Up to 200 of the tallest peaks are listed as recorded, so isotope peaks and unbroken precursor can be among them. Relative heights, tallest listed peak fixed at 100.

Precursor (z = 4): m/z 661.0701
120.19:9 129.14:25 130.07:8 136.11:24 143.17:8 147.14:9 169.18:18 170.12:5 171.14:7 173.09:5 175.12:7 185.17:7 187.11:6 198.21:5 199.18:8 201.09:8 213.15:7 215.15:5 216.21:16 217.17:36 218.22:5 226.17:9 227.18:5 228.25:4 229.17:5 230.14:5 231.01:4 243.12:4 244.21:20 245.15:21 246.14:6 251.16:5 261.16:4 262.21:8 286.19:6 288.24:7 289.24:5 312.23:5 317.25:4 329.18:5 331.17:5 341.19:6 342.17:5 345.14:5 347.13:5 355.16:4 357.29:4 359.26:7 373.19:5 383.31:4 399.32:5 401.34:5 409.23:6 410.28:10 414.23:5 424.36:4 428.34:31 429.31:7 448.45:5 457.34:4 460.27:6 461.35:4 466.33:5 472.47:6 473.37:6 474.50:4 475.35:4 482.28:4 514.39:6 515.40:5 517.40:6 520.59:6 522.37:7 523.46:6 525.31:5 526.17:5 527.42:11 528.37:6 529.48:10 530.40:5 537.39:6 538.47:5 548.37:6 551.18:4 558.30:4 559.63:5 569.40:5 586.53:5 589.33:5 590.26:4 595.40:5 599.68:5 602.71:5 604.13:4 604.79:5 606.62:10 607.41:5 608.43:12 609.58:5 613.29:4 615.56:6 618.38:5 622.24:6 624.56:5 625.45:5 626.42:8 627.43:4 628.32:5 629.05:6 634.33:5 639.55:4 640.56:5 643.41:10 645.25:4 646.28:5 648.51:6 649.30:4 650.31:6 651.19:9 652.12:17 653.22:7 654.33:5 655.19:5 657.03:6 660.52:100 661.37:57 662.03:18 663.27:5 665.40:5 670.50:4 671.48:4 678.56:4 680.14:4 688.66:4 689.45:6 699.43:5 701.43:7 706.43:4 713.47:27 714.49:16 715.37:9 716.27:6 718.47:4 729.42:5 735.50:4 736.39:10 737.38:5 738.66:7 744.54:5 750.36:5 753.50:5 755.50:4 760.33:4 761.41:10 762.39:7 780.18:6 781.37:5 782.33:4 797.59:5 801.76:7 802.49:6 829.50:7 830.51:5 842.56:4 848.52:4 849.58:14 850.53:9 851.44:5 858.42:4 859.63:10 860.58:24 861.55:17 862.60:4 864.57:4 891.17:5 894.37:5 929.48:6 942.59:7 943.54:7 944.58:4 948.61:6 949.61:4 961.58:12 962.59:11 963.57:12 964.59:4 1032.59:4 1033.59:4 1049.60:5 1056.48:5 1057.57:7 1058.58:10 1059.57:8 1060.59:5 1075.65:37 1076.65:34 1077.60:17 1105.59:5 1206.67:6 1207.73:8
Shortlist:
- TKSSIEDYDDSTSYTVLQAAYKR, 0.99
Modified residues: none
Formula: C114H177N29O43
Theoretical neutral mass: 2640.2555 Da
Mass error: -1.6 ppm
Matched intensity: 10%
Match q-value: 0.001
Protein match: Uncharacterized protein (A0A913WWE5)
Measured neutral mass: 2640.251 Da
Order not shown by the fragments: T1-K2, S4-E6, D9-Y14, Y21-K22
Interpreted peaks: 136.11 Y immonium, 175.12 y1, 230.14 b2, 317.25 b3, 466.33 y3, 537.39 y4, 608.43 y5, 609.58 y5 isotope, 646.28 b6, 736.39 y6, 737.38 y6 isotope, 761.41 b7, 849.58 y7, 850.53 y7 isotope, 859.63 y15++, 948.61 y8, 949.61 y8 isotope, 1049.60 y9, 1206.67 y21++

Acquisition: Sample origin: Exaiptasia diaphana. The study asks how the identity of the dinoflagellate symbiont (native Breviolum minutum versus non-native Symbiodinium microadriaticum or Durusdinium trenchii) shapes the host proteome and metabolome response of the anemone Aiptasia to heat stress. Inoculated anemones were kept at control temperature or ramped to 32 °C, with 5 replicate jars per symbiont and temperature, and the host fraction was analysed. Proteolytic enzyme: trypsin. Fragmentation: HCD; instrument: Orbitrap Fusion Lumos. Expect fragment mass errors of up to 0.5 m/z.